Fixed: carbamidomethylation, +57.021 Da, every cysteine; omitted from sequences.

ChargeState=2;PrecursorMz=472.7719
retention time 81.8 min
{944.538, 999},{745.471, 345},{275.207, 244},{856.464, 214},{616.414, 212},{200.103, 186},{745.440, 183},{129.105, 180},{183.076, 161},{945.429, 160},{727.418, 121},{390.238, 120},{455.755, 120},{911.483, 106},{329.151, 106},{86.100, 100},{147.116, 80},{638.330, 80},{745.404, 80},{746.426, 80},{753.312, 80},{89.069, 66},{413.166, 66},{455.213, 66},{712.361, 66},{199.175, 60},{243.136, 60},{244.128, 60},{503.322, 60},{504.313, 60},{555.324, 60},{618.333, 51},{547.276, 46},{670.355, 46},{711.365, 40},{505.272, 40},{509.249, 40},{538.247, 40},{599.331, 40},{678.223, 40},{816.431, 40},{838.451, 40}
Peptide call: AQELIDKK
Probability: 99%
Theoretical neutral mass: 943.5338 Da
Error: -4.9 ppm
Matched intensity: 37%
Backbone bonds with an ion: 6 of 7
Protein: DNA topoisomerase 1 (topA, A0ABD7CAB5)
Position in protein: 215-222
Species: Helicobacter pylori
Stretches of unproven order: A1-Q2
Explained peaks: 147.116 -> y1 | 275.207 -> y2 | 390.238 -> y3 | 503.322 -> y4 | 616.414 -> y5 | 745.440 -> y6 | 200.103 -> b2 | 329.151 -> b3 | 555.324 -> b5 | 670.355 -> b6 | 129.105 -> y1-H2O | 856.464 -> y7-NH3 | 183.076 -> b2-NH3

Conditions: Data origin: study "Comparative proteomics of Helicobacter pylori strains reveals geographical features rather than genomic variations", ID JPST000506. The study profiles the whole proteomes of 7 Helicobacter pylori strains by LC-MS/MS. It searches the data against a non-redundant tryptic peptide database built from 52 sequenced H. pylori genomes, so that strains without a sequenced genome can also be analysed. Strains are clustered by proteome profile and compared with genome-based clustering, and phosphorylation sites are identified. Conditions of this sample: organism: Helicobacter pylori. Proteins were digested with trypsin.